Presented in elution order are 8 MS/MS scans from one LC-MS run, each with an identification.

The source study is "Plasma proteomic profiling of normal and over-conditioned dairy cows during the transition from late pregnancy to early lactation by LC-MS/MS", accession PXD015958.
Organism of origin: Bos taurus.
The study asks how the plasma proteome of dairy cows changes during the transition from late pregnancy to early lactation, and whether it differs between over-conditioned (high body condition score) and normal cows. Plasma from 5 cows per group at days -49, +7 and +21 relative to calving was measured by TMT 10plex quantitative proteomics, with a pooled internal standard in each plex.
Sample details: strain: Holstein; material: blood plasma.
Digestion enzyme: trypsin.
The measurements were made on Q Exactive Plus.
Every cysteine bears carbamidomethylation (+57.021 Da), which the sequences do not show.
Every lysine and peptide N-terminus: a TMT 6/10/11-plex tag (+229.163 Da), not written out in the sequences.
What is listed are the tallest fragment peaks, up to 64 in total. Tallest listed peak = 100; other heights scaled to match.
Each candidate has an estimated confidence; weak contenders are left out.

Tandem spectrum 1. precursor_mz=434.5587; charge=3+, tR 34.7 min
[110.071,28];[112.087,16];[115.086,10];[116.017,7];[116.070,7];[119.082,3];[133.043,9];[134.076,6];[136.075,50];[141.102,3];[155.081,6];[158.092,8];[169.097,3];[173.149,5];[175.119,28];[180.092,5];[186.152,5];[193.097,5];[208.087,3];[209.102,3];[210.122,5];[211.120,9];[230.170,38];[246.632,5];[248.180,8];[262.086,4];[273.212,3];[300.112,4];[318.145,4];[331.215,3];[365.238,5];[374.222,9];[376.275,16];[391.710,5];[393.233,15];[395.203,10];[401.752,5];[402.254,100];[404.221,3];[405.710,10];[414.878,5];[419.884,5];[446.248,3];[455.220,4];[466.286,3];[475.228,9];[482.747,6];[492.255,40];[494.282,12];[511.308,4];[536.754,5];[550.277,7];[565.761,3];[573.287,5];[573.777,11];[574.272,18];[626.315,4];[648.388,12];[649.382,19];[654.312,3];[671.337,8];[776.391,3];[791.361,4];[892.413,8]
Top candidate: YTCRPGYR
Certainty: very strong
PTMs: only the fixed ones
Annotated peaks:
m/z 175.119: y_1
m/z 395.203: y_3
m/z 492.255: y_4
m/z 246.632: y_4(2+)
m/z 455.220: y_7(2+)
m/z 393.233: b_1
m/z 494.282: b_2
m/z 654.312: b_3
m/z 405.710: b_4(2+)
m/z 482.747: b_6(2+)
m/z 158.092: y_1-17
m/z 475.228: y_4-17
m/z 791.361: y_6-17
m/z 892.413: y_7-17
m/z 365.238: a_1
m/z 466.286: a_2
m/z 626.315: a_3
m/z 318.145: PGY internal
m/z 112.087: immonium R-17
m/z 133.043: immonium C(cam)
m/z 136.075: immonium Y
m/z 230.170: whole tag

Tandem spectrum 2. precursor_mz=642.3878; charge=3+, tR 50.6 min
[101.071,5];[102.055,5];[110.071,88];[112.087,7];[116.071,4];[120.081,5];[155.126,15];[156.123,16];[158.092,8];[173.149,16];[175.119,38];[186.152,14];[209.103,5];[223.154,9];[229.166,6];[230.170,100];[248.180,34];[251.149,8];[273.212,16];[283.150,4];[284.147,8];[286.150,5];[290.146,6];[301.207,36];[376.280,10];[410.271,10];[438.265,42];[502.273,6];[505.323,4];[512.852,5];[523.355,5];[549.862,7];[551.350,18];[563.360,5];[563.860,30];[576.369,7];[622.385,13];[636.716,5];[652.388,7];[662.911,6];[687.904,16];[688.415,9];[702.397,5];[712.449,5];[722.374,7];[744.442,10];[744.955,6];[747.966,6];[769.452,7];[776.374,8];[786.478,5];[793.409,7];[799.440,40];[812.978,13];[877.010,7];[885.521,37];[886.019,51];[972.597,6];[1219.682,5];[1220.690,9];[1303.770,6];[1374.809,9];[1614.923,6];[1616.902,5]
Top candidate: AHIAFKPTVAQQR
Certainty: very strong
PTMs: only the fixed ones
Annotated peaks:
m/z 175.119: y_1
m/z 502.273: y_4
m/z 702.397: y_6
m/z 799.440: y_7
m/z 1303.770: y_9
m/z 652.388: y_9(2+)
m/z 1374.809: y_10
m/z 687.904: y_10(2+)
m/z 744.442: y_11(2+)
m/z 812.978: y_12(2+)
m/z 301.207: b_1
m/z 438.265: b_2
m/z 551.350: b_3
m/z 622.385: b_4
m/z 769.452: b_5
m/z 563.860: b_6(2+)
m/z 662.911: b_8(2+)
m/z 712.449: b_9(2+)
m/z 747.966: b_10(2+)
m/z 158.092: y_1-17
m/z 286.150: y_2-17
m/z 273.212: a_1
m/z 410.271: a_2
m/z 523.355: a_3
m/z 636.716: p-17(3+)
m/z 223.154: HI-28 internal
m/z 251.149: HI internal
m/z 576.369: AFK internal
m/z 101.071: immonium Q
m/z 110.071: immonium H
m/z 112.087: immonium R-17
m/z 120.081: immonium F
m/z 230.170: whole tag

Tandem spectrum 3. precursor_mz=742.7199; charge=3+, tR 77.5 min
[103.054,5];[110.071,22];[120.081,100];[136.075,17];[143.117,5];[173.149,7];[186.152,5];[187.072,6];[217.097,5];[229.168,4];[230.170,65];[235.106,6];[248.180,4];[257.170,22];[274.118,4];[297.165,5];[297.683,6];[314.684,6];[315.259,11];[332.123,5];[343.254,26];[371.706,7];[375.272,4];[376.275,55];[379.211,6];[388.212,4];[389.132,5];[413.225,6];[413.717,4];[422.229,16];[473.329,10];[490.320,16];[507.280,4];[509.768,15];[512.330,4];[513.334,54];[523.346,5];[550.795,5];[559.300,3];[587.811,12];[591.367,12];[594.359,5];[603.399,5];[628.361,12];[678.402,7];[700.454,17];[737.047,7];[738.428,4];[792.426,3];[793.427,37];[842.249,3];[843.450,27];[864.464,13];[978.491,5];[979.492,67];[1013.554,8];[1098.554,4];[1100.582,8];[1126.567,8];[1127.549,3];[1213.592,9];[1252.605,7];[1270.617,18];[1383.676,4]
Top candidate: IFTSDADFSGITNDHK
Certainty: very strong
PTMs: only the fixed ones
Annotated peaks:
m/z 376.275: y_1
m/z 513.334: y_2
m/z 257.170: y_2(2+)
m/z 628.361: y_3
m/z 314.684: y_3(2+)
m/z 371.706: y_4(2+)
m/z 843.450: y_5
m/z 422.229: y_5(2+)
m/z 1013.554: y_7
m/z 507.280: y_7(2+)
m/z 1100.582: y_8
m/z 550.795: y_8(2+)
m/z 343.254: b_1
m/z 490.320: b_2
m/z 591.367: b_3
m/z 678.402: b_4
m/z 793.427: b_5
m/z 864.464: b_6
m/z 979.492: b_7
m/z 1126.567: b_8
m/z 1213.592: b_9
m/z 1270.617: b_10
m/z 413.225: y_5-18(2+)
m/z 413.717: y_5-17(2+)
m/z 1252.605: b_10-18
m/z 315.259: a_1
m/z 737.047: p-17(3+)
m/z 187.072: DA internal
m/z 217.097: FS-18 internal
m/z 235.106: FS internal
m/z 389.132: SDAD internal
m/z 110.071: immonium H
m/z 120.081: immonium F
m/z 230.170: whole tag

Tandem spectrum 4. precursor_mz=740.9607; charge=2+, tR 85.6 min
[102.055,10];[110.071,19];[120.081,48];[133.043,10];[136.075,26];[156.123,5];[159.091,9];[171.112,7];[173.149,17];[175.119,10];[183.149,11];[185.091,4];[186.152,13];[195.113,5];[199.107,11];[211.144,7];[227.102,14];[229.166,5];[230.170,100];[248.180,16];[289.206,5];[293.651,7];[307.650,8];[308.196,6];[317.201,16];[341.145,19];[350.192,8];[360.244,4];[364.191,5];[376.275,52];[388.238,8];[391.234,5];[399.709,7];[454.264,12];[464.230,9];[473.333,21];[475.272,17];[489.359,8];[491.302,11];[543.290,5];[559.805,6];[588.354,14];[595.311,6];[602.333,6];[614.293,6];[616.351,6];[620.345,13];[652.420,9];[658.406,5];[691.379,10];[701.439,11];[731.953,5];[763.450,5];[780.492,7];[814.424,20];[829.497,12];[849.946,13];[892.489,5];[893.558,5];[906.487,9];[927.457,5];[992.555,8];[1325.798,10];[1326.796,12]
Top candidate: SASILQYLK
Certainty: very strong
PTMs: only the fixed ones
Annotated peaks:
m/z 376.275: y_1
m/z 489.359: y_2
m/z 652.420: y_3
m/z 893.558: y_5
m/z 317.201: b_1
m/z 388.238: b_2
m/z 475.272: b_3
m/z 588.354: b_4
m/z 701.439: b_5
m/z 829.497: b_6
m/z 992.555: b_7
m/z 763.450: y_4-17
m/z 289.206: a_1
m/z 360.244: a_2
m/z 731.953: p-18(2+)
m/z 136.075: immonium Y
m/z 230.170: whole tag

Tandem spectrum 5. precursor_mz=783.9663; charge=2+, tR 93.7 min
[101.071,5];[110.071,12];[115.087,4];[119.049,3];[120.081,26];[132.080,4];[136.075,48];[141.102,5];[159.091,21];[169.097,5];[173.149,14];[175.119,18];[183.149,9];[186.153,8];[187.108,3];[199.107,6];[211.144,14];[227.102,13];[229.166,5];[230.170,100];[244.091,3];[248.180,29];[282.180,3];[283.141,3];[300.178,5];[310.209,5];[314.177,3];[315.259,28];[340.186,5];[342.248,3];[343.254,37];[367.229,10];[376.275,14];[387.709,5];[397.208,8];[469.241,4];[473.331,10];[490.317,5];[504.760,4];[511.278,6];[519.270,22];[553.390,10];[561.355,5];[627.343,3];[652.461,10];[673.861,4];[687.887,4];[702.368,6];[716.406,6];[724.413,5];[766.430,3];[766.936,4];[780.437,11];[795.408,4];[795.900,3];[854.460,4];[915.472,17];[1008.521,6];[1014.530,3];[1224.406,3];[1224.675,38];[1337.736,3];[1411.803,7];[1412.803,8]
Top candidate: LPLVPALDACLR
Certainty: strong
PTMs: only the fixed ones
Annotated peaks:
m/z 175.119: y_1
m/z 519.270: y_4
m/z 915.472: y_8
m/z 1014.530: y_9
m/z 1224.675: y_11
m/z 343.254: b_1
m/z 553.390: b_3
m/z 652.461: b_4
m/z 315.259: a_1
m/z 282.180: PAL internal
m/z 397.208: PALD internal
m/z 230.170: whole tag

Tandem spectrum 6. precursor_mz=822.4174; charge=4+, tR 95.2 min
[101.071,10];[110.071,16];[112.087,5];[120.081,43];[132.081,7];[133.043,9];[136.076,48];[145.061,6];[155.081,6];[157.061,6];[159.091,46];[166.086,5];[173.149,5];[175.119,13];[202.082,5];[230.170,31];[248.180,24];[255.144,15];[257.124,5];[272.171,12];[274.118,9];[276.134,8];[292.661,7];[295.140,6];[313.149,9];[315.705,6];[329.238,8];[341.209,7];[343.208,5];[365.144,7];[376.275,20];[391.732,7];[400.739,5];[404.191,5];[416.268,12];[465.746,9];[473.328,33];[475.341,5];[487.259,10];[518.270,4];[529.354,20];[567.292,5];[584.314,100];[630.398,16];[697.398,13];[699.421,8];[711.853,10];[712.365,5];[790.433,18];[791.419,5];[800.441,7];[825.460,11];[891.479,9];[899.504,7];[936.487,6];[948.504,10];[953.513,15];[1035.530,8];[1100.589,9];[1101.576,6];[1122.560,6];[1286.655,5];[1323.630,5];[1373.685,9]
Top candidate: VSITCTGSSSNVGNGYVSWFQQIPGSAPR selected as M+1
Certainty: strong
PTMs: only the fixed ones
Annotated peaks:
m/z 175.119: y_1
m/z 272.171: y_2
m/z 343.208: y_3
m/z 487.259: y_5
m/z 584.314: y_6
m/z 292.661: y_6(2+)
m/z 697.398: y_7
m/z 825.460: y_8
m/z 953.513: y_9
m/z 1100.589: y_10
m/z 1286.655: y_11
m/z 1373.685: y_12
m/z 329.238: b_1
m/z 416.268: b_2
m/z 529.354: b_3
m/z 630.398: b_4
m/z 790.433: b_5
m/z 891.479: b_6
m/z 948.504: b_7
m/z 1035.530: b_8
m/z 1122.560: b_9
m/z 1323.630: b_11
m/z 255.144: y_2-17
m/z 567.292: y_6-17
m/z 936.487: y_9-17
m/z 145.061: GS internal
m/z 155.081: PG internal
m/z 202.082: SN internal
m/z 257.124: QQ internal
m/z 274.118: SW internal
m/z 276.134: FQ internal
m/z 313.149: PGSA internal
m/z 404.191: FQQ internal
m/z 101.071: immonium Q
m/z 112.087: immonium R-17
m/z 120.081: immonium F
m/z 133.043: immonium C(cam)
m/z 136.076: immonium Y
m/z 159.091: immonium W
m/z 230.170: whole tag

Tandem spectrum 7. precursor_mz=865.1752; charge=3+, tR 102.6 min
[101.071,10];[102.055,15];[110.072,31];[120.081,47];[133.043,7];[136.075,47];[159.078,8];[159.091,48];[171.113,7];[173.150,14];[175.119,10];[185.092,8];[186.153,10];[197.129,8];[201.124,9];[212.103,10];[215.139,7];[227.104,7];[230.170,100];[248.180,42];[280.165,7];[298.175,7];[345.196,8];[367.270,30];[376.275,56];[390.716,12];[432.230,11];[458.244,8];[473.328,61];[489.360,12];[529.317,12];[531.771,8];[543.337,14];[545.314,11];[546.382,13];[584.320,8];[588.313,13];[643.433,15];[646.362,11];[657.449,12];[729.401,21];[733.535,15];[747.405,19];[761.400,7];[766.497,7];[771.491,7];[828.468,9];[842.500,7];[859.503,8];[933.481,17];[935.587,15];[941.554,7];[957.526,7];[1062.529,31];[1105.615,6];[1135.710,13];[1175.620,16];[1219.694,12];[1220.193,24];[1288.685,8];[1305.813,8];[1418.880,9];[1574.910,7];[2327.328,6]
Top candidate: DSITTWEILAVSLSDKK
Certainty: very strong
PTMs: only the fixed ones
Annotated peaks:
m/z 376.275: y_1
m/z 733.535: y_2
m/z 367.270: y_2(2+)
m/z 935.587: y_4
m/z 1135.710: y_6
m/z 1305.813: y_8
m/z 1418.880: y_9
m/z 766.497: y_10(2+)
m/z 345.196: b_1
m/z 432.230: b_2
m/z 545.314: b_3
m/z 646.362: b_4
m/z 747.405: b_5
m/z 933.481: b_6
m/z 1062.529: b_7
m/z 1175.620: b_8
m/z 1288.685: b_9
m/z 729.401: b_5-18
m/z 859.503: p-17(3+)
m/z 102.055: immonium E
m/z 159.091: immonium W
m/z 230.170: whole tag

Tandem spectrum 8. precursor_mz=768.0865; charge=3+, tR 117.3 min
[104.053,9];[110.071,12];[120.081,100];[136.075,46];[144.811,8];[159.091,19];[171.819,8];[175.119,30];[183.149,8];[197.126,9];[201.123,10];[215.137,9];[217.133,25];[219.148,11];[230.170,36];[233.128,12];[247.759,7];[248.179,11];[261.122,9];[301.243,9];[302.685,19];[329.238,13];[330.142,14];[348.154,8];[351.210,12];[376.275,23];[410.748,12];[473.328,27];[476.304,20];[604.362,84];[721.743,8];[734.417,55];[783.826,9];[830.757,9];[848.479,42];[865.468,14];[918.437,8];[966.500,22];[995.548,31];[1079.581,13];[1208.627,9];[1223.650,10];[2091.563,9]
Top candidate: VFQPFFVELTMPYSVIR
Certainty: very strong
PTMs: only the fixed ones
Annotated peaks:
m/z 175.119: y_1
m/z 734.417: y_6
m/z 865.468: y_7
m/z 966.500: y_8
m/z 1079.581: y_9
m/z 1208.627: y_10
m/z 329.238: b_1
m/z 476.304: b_2
m/z 604.362: b_3
m/z 848.479: b_5
m/z 995.548: b_6
m/z 1223.650: b_8
m/z 301.243: a_1
m/z 197.126: LT-18 internal
m/z 215.137: LT internal
m/z 233.128: PY-28 internal
m/z 261.122: PY internal
m/z 330.142: PYS-18 internal
m/z 348.154: PYS internal
m/z 104.053: immonium M
m/z 120.081: immonium F
m/z 136.075: immonium Y
m/z 230.170: whole tag